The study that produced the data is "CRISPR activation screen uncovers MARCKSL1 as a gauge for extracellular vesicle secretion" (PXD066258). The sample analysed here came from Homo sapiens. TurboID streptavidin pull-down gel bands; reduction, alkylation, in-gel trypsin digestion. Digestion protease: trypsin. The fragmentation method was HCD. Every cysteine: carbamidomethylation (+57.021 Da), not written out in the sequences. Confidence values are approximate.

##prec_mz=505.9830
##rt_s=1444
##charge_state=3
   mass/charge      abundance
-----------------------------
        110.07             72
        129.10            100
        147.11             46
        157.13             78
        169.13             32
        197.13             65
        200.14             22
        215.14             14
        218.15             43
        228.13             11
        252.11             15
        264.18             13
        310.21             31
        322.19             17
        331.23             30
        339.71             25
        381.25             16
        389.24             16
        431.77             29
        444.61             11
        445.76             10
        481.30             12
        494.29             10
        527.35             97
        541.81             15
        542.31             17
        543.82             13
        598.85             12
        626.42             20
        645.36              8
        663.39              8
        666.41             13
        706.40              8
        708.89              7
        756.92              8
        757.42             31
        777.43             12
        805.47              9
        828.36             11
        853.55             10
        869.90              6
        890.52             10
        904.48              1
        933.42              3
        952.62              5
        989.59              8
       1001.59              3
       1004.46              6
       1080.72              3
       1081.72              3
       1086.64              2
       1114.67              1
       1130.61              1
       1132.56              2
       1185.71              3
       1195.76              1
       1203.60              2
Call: AIHNKVNIVPVIAK
Chance of being right: 99%
Mass error: -1.7 ppm | Backbone bonds with an ion: 12 of 13 | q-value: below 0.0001 | Source protein: Septin-2 (SEPTIN2, Q15019) | Protein positions: 170-183 | Observed mass: 1514.927 Da
Peak labels: H immonium (110.07), y1-H2O (129.10), y1 (147.11), a2 (157.13), internal VP-CO (169.13), internal VP (197.13), y2-H2O (200.14), y2 (218.15), internal NI (228.13), internal HN (252.11), y5^2 (264.18), internal IVP (310.21), b3 (322.19), y3 (331.23), internal PVIA (381.25), y12^3 (444.61), b8^2 (445.76), y5 (527.35), b10^2 (543.82), y6 (626.42), b6 (663.39), y12^2 (666.41), b7 (777.43), y8 (853.55), b8 (890.52), y9 (952.62), b9 (989.59), y10 (1080.72), y10+i (1081.72), b10 (1086.64), b11 (1185.71)